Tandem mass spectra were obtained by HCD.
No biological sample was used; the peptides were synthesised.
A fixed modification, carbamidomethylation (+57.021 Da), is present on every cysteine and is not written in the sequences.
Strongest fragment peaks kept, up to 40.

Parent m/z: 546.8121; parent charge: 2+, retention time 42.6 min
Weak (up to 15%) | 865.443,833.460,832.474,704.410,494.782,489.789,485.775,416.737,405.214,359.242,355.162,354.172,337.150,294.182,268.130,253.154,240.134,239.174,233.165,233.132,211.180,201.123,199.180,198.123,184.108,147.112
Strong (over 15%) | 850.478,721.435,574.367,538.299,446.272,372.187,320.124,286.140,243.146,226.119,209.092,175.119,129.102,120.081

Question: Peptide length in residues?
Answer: The peptide has 9 residues.

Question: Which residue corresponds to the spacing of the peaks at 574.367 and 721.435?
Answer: The gap comes to 147.068. The residue that fits is phenylalanine (F), residue mass 147.068.

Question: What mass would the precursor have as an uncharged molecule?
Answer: The value is 1091.610 Da, the product of (m/z − 1.00728) and 2.

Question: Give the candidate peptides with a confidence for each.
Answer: NKEFKSALR
Match probability: 0.99

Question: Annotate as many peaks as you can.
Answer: 175.119 = y1, 359.242 = y3, 446.272 = y4, 574.367 = y5, 721.435 = y6, 850.478 = y7, 489.789 = y8 2+, 243.146 = b2, 372.187 = b3, 704.410 = y6-NH3, 832.474 = y7-H2O, 416.737 = y7-H2O 2+, 226.119 = b2-NH3, 355.162 = b3-NH3, 538.299 = parent-NH3 2+, 405.214 = internal KEF, 120.081 = immonium F

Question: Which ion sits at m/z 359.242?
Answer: m/z 359.242 is assigned as y3, that is, the last 3 residues (ALR), charge 1+.